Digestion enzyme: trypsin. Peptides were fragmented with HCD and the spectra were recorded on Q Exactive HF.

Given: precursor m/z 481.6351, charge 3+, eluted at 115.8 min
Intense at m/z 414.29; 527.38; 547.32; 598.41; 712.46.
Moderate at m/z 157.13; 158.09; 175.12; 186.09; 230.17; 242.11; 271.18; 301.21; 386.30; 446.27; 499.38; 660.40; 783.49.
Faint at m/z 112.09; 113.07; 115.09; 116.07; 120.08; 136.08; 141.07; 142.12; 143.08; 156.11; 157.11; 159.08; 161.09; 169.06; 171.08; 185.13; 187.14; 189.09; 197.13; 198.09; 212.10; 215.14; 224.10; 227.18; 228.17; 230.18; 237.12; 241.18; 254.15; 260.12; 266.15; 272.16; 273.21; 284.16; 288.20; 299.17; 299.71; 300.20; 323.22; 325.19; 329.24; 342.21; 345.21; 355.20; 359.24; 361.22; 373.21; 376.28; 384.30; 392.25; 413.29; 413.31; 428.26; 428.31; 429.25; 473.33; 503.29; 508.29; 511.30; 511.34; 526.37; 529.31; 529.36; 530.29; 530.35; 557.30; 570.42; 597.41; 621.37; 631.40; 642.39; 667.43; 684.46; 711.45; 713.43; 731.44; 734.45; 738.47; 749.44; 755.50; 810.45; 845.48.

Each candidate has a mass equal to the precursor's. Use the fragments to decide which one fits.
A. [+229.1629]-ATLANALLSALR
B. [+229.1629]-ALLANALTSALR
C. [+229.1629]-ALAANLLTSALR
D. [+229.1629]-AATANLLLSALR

Option B, [+229.1629]-ALLANALTSALR.

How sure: 99%
Fragment annotation: 112.09 = imm(R-NH3), 141.07 = internal SA-H2O, 157.11 = y1-H2O, 157.13 = internal LA-CO, 158.09 = y1-NH3, 159.08 = internal SA, 161.09 = internal TS-CO, 171.08 = internal TS-H2O, 175.12 = y1, 185.13 = internal LA, 186.09 = internal AN, 187.14 = internal LT-CO, 189.09 = internal TS, 197.13 = internal LT-H2O, 215.14 = internal LT, 227.18 = internal LL, 230.17 = whole tag, 242.11 = internal TSA-H2O, 254.15 = internal SAL-H2O, 260.12 = internal TSA, 271.18 = y2-NH3, 272.16 = internal SAL, 273.21 = a1, 288.20 = y2, 299.17 = internal LAN, 301.21 = b1, 342.21 = y3-NH3, 359.24 = y3, 373.21 = internal ALTS, 386.30 = a2, 414.29 = b2, 428.26 = y4-H2O, 429.25 = y4-NH3, 446.27 = y4, 499.38 = a3, 527.38 = b3, 529.31 = y5-H2O, 530.29 = y5-NH3, 547.32 = y5, 570.42 = a4, 598.41 = b4, 642.39 = y6-H2O, 660.40 = y6, 684.46 = a5, 712.46 = b5, 713.43 = y7-H2O, 731.44 = y7, 755.50 = a6, 783.49 = b6, 845.48 = y8